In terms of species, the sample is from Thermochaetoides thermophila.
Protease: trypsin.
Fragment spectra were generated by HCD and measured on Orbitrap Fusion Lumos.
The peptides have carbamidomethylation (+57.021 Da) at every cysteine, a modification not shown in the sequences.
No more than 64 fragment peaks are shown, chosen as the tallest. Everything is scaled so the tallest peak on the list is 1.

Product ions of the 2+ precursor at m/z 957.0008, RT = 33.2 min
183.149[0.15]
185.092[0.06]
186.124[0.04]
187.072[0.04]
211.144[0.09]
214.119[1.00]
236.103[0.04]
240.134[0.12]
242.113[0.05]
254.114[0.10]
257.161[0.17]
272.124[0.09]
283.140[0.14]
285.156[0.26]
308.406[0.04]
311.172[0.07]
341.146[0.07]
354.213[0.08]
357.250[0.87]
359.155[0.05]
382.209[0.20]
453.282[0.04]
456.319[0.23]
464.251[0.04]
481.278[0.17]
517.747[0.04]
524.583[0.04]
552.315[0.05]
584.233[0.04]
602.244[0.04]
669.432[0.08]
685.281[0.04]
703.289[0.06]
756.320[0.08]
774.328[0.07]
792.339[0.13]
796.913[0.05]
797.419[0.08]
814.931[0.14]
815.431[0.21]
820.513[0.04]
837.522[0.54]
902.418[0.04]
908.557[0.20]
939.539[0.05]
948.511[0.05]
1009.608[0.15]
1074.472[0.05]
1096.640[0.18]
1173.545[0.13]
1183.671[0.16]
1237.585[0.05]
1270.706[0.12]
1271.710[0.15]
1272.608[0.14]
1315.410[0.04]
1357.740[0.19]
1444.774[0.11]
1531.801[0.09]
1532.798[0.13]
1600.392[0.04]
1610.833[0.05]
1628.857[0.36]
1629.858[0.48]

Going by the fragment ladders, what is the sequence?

With m/z 957.0008 and charge 2+, the precursor has a neutral mass of 1911.987 Da.

y-ion series, C-terminus onward, starting at 19.018 (water plus a proton):
y? 357.250: +338.232 = a stretch that the mass alone does not identify
y? 456.319: +99.069 = V
y? 669.432: +213.113 = maybe G + R, or N + V; order not shown
y? 837.522: +168.090 = maybe A + P; order not shown
y? 908.557: +71.035 = A
y? 1009.608: +101.051 = T
y? 1096.640: +87.032 = S
y? 1183.671: +87.031 = S
y? 1270.706: +87.035 = S
y? 1357.740: +87.034 = S
y? 1444.774: +87.034 = S
y? 1531.801: +87.027 = S
y? 1628.857: +97.056 = P
Going from the last y ion to the whole peptide (MH+): 284.14 = maybe F + H; order not shown

The b ladder begins at 1.007 (a proton) and is read from the N-terminus:
b? 214.119: +213.112 = maybe G + R, or N + V; order not shown
b? 285.156: +71.037 = A
b? 382.209: +97.053 = P
b? 1173.545: +791.336 = a stretch that the mass alone does not identify

b 1173.545 plus y 837.522 differs from the neutral mass plus two protons by 97.07 = P
b 1173.545 plus y 669.432 differs from the neutral mass plus two protons by 71.02 = A

Reading, N- to C-terminus: [gap 213.112]APSSSSSSTAPA[gap 213.113]V[gap 338.232] (unresolved stretches are given as masses).

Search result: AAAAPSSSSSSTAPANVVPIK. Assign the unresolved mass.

213.112 = AAA (calculated 213.111)
213.113 = NV (calculated 213.111)
338.232 = PIK (calculated 338.232)
Total: 1911.990 Da calculated, 1911.987 Da from the precursor.

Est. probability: 0.99
Assignments:
* 183.149 = int. PI-CO
* 185.092 = int. PS
* 186.124 = a3
* 211.144 = int. PI
* 214.119 = b3
* 240.134 = int. AAP
* 254.114 = int. PSS-H2O
* 257.161 = a4
* 272.124 = int. PSS
* 283.140 = int. PAN
* 285.156 = b4
* 311.172 = int. AAAP
* 354.213 = a5
* 357.250 = y3
* 359.155 = int. PSSS
* 382.209 = b5
* 456.319 = y4
* 481.278 = int. PANVV
* 669.432 = y6
* 814.931 = y17 2+
* 815.431 = y17 2+ isotope
* 837.522 = y8
* 908.557 = y9
* 1009.608 = y10
* 1096.640 = y11
* 1173.545 = b14
* 1183.671 = y12
* 1270.706 = y13
* 1271.710 = y13 isotope
* 1357.740 = y14
* 1444.774 = y15
* 1531.801 = y16
* 1532.798 = y16 isotope
* 1610.833 = y17-H2O
* 1628.857 = y17
* 1629.858 = y17 isotope